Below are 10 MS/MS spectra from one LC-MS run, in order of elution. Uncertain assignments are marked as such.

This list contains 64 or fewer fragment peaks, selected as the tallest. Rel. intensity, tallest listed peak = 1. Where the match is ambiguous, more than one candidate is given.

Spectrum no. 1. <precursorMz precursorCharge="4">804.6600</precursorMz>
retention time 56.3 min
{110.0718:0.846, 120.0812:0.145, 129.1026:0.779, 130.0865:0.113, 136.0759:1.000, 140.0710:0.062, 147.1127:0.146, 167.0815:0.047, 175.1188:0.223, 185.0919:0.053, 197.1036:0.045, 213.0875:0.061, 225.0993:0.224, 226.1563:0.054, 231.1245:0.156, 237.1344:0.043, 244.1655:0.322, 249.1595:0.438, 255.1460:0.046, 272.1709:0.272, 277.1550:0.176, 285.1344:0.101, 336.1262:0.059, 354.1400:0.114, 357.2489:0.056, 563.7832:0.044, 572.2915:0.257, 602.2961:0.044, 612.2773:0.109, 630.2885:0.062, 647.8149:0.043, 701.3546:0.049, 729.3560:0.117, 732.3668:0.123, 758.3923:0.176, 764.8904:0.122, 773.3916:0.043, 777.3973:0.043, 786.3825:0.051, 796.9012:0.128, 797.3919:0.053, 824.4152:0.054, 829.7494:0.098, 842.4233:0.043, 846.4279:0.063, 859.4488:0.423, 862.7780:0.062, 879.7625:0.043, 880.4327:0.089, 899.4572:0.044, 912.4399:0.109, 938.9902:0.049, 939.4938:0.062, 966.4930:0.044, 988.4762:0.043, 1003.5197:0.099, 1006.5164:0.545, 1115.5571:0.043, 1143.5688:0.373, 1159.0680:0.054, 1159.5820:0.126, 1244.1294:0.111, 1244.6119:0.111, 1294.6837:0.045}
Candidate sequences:
* IYESHVGISSHEGKVASYKHFTC(cam)NVLPR (firm, 99%)
Molecular formula: C143H219N41O42S | Matched intensity: 69% | Order not fixed by the main ion series: I1-Y2, E3-H5, S10-H11, G13-K14, A16-K19, C23-L26
Assigned peaks:
- H immonium, 110.0718
- F immonium, 120.0812
- Y immonium, 136.0759
- y1, 175.1188
- internal SH-CO, 197.1036
- internal SH, 225.0993
- internal HV, 237.1344
- a2, 249.1595
- y2-NH3, 255.1460
- y2, 272.1709
- b2, 277.1550
- internal HF, 285.1344
- internal ESH, 354.1400
- y9-NH3^2, 563.7832
- y9^2, 572.2915
- a5, 602.2961
- b5-H2O, 612.2773
- b5, 630.2885
- b6, 729.3560
- y6, 758.3923
- b7, 786.3825
- y13^2, 796.9012
- y22^3, 829.7494
- y7-NH3, 842.4233
- y14^2, 846.4279
- y7, 859.4488
- y23^3, 862.7780
- b8, 899.4572
- y16^2, 938.9902
- y16^2 iso1, 939.4938
- y17^2, 1003.5197
- y8, 1006.5164
- y19^2, 1115.5571
- y9, 1143.5688
- y20^2, 1159.0680
- y22^2, 1244.1294

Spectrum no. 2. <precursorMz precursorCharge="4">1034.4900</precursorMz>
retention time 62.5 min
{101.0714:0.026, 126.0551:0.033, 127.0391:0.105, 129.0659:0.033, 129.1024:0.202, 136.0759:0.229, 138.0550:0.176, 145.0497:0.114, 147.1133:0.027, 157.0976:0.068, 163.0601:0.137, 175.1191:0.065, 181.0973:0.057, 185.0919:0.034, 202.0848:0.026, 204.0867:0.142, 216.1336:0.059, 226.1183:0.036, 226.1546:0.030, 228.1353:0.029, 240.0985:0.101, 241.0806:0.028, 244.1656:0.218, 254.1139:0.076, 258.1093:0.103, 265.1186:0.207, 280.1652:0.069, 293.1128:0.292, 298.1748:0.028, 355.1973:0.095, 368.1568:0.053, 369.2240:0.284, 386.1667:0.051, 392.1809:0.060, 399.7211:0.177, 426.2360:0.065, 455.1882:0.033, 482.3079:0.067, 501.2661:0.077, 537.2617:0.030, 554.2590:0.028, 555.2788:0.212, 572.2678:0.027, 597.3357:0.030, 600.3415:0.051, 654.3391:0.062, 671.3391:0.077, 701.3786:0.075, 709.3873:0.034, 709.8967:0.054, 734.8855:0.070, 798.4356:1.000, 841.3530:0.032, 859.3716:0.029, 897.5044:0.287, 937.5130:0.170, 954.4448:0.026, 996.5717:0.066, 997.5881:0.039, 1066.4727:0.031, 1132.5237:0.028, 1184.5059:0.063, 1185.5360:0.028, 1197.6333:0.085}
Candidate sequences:
* YEVSKSENENQEQIEESKEQQEPSSGGSVVPTVQEPK selected as M+1 (fair, 80%)
* another sequence or form (speculative, 20%)
Assigned peaks:
- Q immonium, 101.0714
- y1-H2O, 129.1024
- Y immonium, 136.0759
- y1, 147.1133
- internal PS-CO, 157.0976
- internal PS, 185.0919
- internal SK, 216.1336
- y2-H2O, 226.1546
- internal VQ, 228.1353
- internal QE-H2O, 240.0985
- y2, 244.1656
- internal QE, 258.1093
- a2, 265.1186
- internal VPT-H2O, 280.1652
- b2, 293.1128
- internal VPT, 298.1748
- y3-H2O, 355.1973
- internal QEQ-H2O, 368.1568
- internal QEQ, 386.1667
- b3, 392.1809
- y7^2, 399.7211
- internal PTVQ, 426.2360
- y4, 501.2661
- internal PTVQE, 555.2788
- y6, 701.3786
- y15^2, 734.8855
- y7, 798.4356
- y8, 897.5044
- y9, 996.5717
- b9, 1066.4727

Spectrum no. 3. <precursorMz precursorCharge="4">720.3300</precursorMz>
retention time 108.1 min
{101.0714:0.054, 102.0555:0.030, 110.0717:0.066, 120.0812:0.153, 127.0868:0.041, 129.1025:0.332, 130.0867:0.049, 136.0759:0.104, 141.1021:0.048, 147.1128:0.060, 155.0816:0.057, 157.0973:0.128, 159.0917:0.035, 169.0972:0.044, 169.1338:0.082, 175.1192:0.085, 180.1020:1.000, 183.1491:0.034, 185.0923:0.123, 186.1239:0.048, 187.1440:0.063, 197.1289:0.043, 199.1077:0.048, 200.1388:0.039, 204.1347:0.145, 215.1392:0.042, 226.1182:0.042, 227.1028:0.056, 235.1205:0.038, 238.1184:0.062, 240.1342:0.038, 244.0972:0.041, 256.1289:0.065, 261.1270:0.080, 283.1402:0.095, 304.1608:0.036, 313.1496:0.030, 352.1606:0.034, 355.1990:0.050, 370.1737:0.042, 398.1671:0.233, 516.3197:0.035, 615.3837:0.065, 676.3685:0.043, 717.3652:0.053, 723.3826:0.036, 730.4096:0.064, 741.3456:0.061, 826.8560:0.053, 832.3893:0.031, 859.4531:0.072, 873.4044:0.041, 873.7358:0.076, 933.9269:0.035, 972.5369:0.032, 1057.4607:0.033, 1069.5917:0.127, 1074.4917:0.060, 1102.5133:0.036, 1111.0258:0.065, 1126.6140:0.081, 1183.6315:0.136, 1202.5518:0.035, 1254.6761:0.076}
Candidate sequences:
* LM(ox)PGQDPEKTIGDMFQNQDRNQDGK (good, 90%)
Molecular formula: C118H188N36O44S2 | Matched intensity: 29% | Order not fixed by the main ion series: L1-M2, P3-D6, P7-K9, T10-I11, G12-F15, N17-Q18, R20-D23
Assigned peaks:
- Q immonium, 101.0714
- E immonium, 102.0555
- F immonium, 120.0812
- y1-H2O, 129.1025
- y1-NH3, 130.0867
- y1, 147.1128
- y2-H2O, 186.1239
- b2-CH4SO, 197.1289
- y2, 204.1347
- b2, 261.1270
- y6, 717.3652
- y14^2, 826.8560
- y7, 832.3893
- y23^3, 873.4044
- y23^3 iso1, 873.7358
- y16^2, 933.9269
- y9-NH3, 1057.4607
- y9, 1074.4917
- y19-NH3^2, 1102.5133
- y19^2, 1111.0258
- y10, 1202.5518
Probably co-isolated: SPAGGPLEDVVIER/2 at m/z 719.88, with y1 175.1192, b2 185.0923, b3 256.1289, y2 304.1608, b4 313.1496, b5 370.1737, y5 615.3837, y6 730.4096, y7 859.4531, y8 972.5369, y9 1069.5917, y10 1126.6140, y11 1183.6315, y12 1254.6761

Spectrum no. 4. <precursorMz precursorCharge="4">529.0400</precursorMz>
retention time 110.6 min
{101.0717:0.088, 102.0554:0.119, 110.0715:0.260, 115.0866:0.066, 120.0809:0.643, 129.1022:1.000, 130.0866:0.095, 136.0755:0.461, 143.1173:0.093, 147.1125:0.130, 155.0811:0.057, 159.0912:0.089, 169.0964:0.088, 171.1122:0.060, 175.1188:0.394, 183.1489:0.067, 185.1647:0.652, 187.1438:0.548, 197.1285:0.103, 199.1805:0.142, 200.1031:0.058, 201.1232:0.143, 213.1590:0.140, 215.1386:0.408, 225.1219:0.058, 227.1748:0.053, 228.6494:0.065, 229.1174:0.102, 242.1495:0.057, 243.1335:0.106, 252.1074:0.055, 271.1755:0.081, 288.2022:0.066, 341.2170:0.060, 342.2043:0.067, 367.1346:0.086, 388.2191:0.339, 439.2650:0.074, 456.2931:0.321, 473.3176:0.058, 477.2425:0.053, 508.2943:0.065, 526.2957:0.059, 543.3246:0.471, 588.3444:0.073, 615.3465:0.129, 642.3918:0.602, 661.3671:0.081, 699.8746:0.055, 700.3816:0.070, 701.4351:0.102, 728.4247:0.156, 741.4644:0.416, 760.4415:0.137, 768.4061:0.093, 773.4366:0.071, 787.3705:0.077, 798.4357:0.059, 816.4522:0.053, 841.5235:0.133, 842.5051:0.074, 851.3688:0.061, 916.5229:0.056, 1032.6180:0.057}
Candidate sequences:
* LVELLM(ox)HNDYKVVSPALR (good, 90%)
Molecular formula: C95H157N25O27S | Matched intensity: 53% | Order not fixed by the main ion series: L1-V2, L4-M6, H7-D9, Y10-K11, P15-A16
Assigned peaks:
- E immonium, 102.0554
- H immonium, 110.0715
- Y immonium, 136.0755
- internal PA, 169.0964
- y1, 175.1188
- a2, 185.1647
- internal LL-CO, 199.1805
- internal VE-CO, 201.1232
- b2, 213.1590
- internal EL-CO, 215.1386
- internal EL-H2O, 225.1219
- internal LL, 227.1748
- y4^2, 228.6494
- internal VE, 229.1174
- internal EL, 243.1335
- internal HN, 252.1074
- y2-NH3, 271.1755
- y2, 288.2022
- b3, 342.2043
- internal HND, 367.1346
- y4-NH3, 439.2650
- y4, 456.2931
- y9-NH3^2, 508.2943
- y5-NH3, 526.2957
- y5, 543.3246
- y6, 642.3918
- y12^2, 699.8746
- y12^2 iso1, 700.3816
- y7, 741.4644
- y9, 1032.6180

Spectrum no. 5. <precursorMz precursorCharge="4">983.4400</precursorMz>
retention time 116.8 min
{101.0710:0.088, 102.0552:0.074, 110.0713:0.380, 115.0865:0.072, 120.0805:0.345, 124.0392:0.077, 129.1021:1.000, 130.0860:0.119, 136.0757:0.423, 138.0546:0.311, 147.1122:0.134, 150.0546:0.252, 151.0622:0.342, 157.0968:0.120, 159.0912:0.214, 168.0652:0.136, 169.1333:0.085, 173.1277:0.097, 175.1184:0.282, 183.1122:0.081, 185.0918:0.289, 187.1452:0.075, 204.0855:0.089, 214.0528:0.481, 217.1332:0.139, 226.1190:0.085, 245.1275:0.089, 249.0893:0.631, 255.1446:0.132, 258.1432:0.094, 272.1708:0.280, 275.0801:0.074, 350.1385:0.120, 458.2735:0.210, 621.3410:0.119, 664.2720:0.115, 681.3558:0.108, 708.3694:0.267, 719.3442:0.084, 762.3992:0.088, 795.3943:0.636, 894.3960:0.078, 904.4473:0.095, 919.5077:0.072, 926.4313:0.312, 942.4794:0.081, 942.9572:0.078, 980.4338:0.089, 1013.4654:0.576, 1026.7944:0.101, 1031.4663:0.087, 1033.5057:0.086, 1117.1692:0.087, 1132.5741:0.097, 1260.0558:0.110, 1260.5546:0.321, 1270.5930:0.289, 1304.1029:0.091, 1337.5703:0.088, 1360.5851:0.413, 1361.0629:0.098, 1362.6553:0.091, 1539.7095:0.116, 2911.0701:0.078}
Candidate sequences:
* TM(ox)TTNSSDPFLNSGTYHSRDESTDSGLSMSSYSVPR (good, 90%)
Molecular formula: C161H248N46O65S2 | Matched intensity: 53% | Order not fixed by the main ion series: T1-M2, T4-L11, N12-S13, G14-D24, S25-L27, S33-V34
Assigned peaks:
- E immonium, 102.0552
- H immonium, 110.0713
- F immonium, 120.0805
- Y immonium, 136.0757
- y1, 175.1184
- b2-CH4SO, 185.0918
- internal PF-CO, 217.1332
- internal PF, 245.1275
- b2, 249.0893
- y2-NH3, 255.1446
- internal SGL, 258.1432
- y2, 272.1708
- b3, 350.1385
- y4, 458.2735
- y5, 621.3410
- y6, 708.3694
- y7, 795.3943
- y8, 926.4313
- y9, 1013.4654
- y23^2, 1260.0558
- y23^2 iso1, 1260.5546
- y12, 1270.5930
- y25^2, 1360.5851

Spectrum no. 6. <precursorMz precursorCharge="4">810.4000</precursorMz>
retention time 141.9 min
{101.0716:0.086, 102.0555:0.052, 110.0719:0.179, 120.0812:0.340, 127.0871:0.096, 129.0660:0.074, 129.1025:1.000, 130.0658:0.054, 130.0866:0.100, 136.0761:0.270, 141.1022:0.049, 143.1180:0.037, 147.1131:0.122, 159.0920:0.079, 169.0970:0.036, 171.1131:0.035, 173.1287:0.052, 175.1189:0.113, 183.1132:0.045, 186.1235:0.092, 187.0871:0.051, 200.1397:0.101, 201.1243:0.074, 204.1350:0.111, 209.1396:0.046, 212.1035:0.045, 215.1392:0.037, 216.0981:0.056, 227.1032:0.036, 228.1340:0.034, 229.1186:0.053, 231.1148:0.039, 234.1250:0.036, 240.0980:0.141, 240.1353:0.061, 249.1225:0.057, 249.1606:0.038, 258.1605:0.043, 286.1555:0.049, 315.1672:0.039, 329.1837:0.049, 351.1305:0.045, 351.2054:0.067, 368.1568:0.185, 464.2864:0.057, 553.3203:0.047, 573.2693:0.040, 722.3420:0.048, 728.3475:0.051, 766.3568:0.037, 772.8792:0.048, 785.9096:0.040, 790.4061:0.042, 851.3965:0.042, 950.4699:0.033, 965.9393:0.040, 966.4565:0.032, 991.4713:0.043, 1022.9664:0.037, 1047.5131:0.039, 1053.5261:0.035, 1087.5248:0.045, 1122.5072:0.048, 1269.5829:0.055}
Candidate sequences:
* AKEFTNVYIKNFGEDM(ox)DDERLKDLFGK (good, 90%)
Molecular formula: C144H220N36O47S | Matched intensity: 50% | Order not fixed by the main ion series: A1-K2, F4-V7, Y8-K10, F12-D18, E19-D23
Assigned peaks:
- E immonium, 102.0555
- F immonium, 120.0812
- y1-H2O, 129.1025
- y1-NH3, 130.0866
- Y immonium, 136.0761
- y1, 147.1131
- b2-NH3, 183.1132
- y2-H2O, 186.1235
- b2, 200.1397
- y2, 204.1350
- internal TNV, 315.1672
- b3, 329.1837
- y3, 351.2054
- y4, 464.2864
- y9^2, 553.3203
- b7, 790.4061
- y16^2, 965.9393
- y17^2, 1022.9664

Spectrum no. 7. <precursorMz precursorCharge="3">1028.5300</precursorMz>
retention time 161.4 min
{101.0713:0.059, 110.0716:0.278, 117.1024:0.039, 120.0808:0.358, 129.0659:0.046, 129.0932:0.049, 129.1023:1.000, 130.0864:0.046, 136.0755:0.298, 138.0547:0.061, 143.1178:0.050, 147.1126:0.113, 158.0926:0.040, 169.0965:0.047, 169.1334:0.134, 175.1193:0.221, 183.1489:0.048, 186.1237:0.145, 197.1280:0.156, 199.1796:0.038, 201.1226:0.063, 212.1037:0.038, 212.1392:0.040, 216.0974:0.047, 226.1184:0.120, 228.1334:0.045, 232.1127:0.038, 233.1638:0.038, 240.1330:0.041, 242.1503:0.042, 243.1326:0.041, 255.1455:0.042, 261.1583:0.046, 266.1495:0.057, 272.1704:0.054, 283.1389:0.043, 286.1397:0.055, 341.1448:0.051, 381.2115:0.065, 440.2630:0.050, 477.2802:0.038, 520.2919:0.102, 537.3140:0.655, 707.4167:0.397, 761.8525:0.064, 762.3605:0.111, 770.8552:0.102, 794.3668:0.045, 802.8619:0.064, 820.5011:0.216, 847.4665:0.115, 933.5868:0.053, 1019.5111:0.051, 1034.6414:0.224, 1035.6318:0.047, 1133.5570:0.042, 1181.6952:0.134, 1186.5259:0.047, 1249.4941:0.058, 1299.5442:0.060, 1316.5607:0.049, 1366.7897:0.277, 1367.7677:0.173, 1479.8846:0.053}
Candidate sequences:
* VC(cam)QGEREM(ox)AGDNKLLGQFTLIGIPPAPR (good, 90%)
Molecular formula: C133H219N39O41S2 | Matched intensity: 45% | Order not fixed by the main ion series: V1-D11, N12-L14, G16-Q17, G22-I23, P25-A26
Assigned peaks:
- Q immonium, 101.0713
- F immonium, 120.0808
- internal AG, 129.0659
- y1-NH3, 158.0926
- internal PA, 169.0965
- y1, 175.1193
- a2, 232.1127
- y2-NH3, 255.1455
- internal PPA, 266.1495
- y2, 272.1704
- y4, 440.2630
- y5-NH3, 520.2919
- y5, 537.3140
- y7, 707.4167
- b14^2, 802.8619
- y8, 820.5011
- y9, 933.5868
- y10, 1034.6414
- y11, 1181.6952
- b11, 1249.4941
- b12-CH4SO, 1299.5442
- y13, 1366.7897
- y14, 1479.8846

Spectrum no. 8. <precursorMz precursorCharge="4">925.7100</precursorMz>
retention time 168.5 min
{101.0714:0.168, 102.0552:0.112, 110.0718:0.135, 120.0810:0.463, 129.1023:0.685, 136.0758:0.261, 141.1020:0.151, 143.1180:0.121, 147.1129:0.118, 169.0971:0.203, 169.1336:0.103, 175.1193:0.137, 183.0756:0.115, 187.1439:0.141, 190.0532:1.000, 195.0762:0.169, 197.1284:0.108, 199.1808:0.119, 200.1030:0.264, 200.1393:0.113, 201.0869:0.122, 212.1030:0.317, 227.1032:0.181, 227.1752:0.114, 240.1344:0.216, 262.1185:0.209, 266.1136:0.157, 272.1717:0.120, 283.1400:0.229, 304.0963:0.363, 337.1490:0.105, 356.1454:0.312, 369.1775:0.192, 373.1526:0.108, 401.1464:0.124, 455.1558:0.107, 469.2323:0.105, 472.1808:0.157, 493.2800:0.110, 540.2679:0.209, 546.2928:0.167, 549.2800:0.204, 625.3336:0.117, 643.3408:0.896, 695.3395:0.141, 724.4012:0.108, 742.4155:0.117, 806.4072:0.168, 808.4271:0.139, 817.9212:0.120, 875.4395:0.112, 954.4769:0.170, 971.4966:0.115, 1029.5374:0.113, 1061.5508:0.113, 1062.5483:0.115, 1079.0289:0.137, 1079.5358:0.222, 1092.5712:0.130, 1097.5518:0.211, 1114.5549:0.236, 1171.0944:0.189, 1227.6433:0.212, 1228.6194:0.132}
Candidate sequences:
* (ac)-M(ox)NPAAEAEFNILLATDSYKVTHYKQYPPNTSK (good, 90%)
Molecular formula: C166H251N41O53S | Matched intensity: 66% | Order not fixed by the main ion series: A5-I11, T15-Y23, K24-Q25, P28-S31
Assigned peaks:
- Q immonium, 101.0714
- E immonium, 102.0552
- H immonium, 110.0718
- F immonium, 120.0810
- y1-H2O, 129.1023
- Y immonium, 136.0758
- internal PA-CO, 141.1020
- y1, 147.1129
- internal PA, 169.0971
- internal AE-H2O, 183.0756
- b1, 190.0532
- internal IL-CO, 199.1808
- internal AE, 201.0869
- internal NP, 212.1030
- internal IL, 227.1752
- internal PAA, 240.1344
- internal FN, 262.1185
- internal NPA, 283.1400
- b2, 304.0963
- b3-CH4SO, 337.1490
- internal PAAE, 369.1775
- a3, 373.1526
- b3, 401.1464
- b4-NH3, 455.1558
- b4, 472.1808
- y5, 546.2928
- y6-H2O, 625.3336
- y6, 643.3408
- y7, 806.4072
- y9, 1062.5483
- y18^2, 1079.0289
- y18^2 iso1, 1079.5358
- y19^2, 1114.5549
- y20^2, 1171.0944
- y21^2, 1227.6433

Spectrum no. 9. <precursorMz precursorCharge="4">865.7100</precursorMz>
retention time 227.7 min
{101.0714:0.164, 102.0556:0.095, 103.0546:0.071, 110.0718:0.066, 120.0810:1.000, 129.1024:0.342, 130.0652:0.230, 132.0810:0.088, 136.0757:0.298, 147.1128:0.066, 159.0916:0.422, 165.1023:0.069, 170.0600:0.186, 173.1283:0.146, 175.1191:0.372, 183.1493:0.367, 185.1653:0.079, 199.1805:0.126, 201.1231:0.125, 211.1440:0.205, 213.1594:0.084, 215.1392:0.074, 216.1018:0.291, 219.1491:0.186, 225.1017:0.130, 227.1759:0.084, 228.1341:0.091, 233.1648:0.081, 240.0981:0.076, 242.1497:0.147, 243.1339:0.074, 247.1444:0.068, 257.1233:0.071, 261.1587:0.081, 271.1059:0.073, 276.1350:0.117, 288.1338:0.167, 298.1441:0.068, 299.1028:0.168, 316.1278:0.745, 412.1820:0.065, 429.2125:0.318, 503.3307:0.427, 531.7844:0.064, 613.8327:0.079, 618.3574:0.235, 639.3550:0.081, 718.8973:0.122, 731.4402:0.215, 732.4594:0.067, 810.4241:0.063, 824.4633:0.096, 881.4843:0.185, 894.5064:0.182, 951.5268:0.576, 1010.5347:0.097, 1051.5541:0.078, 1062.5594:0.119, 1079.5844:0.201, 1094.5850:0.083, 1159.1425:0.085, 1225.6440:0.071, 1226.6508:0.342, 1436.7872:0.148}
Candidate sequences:
* WELLQQMN(deam)VGTRPINLEPIFQGYIDSLKR (speculative, 25%)
* WELLQ(deam)QMNVGTRPINLEPIFQGYIDSLKR (speculative, 25%)
* WELLQQ(deam)MNVGTRPINLEPIFQGYIDSLKR (speculative, 20%)
* WELLQQMNVGTRPINLEPIFQGYIDSLKR selected as M+1 (speculative, 15%)
* another sequence or form (speculative, 15%)
Assigned peaks (top candidate):
- Q immonium, 101.0714
- E immonium, 102.0556
- F immonium, 120.0810
- Y immonium, 136.0757
- W immonium, 159.0916
- internal SL-CO, 173.1283
- y1, 175.1191
- internal PI-CO, 183.1493
- internal LL-CO, 199.1805
- internal SL, 201.1231
- internal PI, 211.1440
- internal EL-CO, 215.1392
- internal LL, 227.1759
- internal IN, 228.1341
- internal IF-CO, 233.1648
- internal LQ, 242.1497
- internal EL, 243.1339
- internal QQ, 257.1233
- internal IF, 261.1587
- internal FQ, 276.1350
- a2, 288.1338
- b2, 316.1278
- b3, 429.2125
- y4, 503.3307
- y9-NH3^2, 531.7844
- y10^2, 613.8327
- y5, 618.3574
- y12^2, 718.8973
- y6, 731.4402
- y7, 894.5064
- y8, 951.5268
- y9-NH3, 1062.5594
- y9, 1079.5844
- y20^2, 1159.1425
- y10, 1226.6508
- y12, 1436.7872

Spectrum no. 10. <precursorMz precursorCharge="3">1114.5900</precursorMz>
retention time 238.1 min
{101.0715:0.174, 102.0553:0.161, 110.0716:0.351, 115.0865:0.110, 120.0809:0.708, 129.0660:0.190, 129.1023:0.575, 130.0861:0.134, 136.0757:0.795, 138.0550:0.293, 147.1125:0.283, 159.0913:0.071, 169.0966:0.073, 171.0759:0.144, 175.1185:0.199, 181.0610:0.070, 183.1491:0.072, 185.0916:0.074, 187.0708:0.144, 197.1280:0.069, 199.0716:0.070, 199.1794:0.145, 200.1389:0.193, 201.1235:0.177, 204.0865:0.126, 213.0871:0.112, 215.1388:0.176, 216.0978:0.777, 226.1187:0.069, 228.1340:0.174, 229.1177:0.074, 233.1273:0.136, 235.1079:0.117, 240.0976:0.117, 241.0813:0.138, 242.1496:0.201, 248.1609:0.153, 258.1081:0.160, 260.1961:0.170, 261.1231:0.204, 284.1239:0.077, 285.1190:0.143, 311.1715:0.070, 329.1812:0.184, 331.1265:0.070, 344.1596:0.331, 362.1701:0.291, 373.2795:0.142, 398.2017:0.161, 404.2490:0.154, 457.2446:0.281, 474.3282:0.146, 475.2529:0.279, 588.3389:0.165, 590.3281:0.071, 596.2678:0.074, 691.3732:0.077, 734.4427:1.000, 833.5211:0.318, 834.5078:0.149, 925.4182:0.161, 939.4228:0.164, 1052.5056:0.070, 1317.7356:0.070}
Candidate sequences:
* TNLSTVSDC(cam)VHQVVELLQEQNIVPYTIIK selected as M+1 (good, 90%)
Molecular formula: C147H242N38O48S | Matched intensity: 49% | Order not fixed by the main ion series: T1-N2, S4-Q18, E19-V23, P24-Y25
Assigned peaks:
- Q immonium, 101.0715
- E immonium, 102.0553
- H immonium, 110.0716
- y1-H2O, 129.1023
- y1-NH3, 130.0861
- Y immonium, 136.0757
- y1, 147.1125
- b2-NH3, 199.0716
- b2, 216.0978
- y2, 260.1961
- b3-H2O, 311.1715
- b3, 329.1812
- internal PYT-H2O, 344.1596
- internal PYT, 362.1701
- y3, 373.2795
- b4-H2O, 398.2017
- y4, 474.3282
- internal PYTI, 475.2529
- internal PYTII, 588.3389
- y6, 734.4427
- y11, 1317.7356

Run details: The sample derives from Homo sapiens. The sample: material: primary fibroblasts; treatment: interleukin 1-beta; extract: cytoplasmic fraction; method: Q Exactive, data-dependent, label-free. Proteolytic enzyme: trypsin. Fragmented using HCD.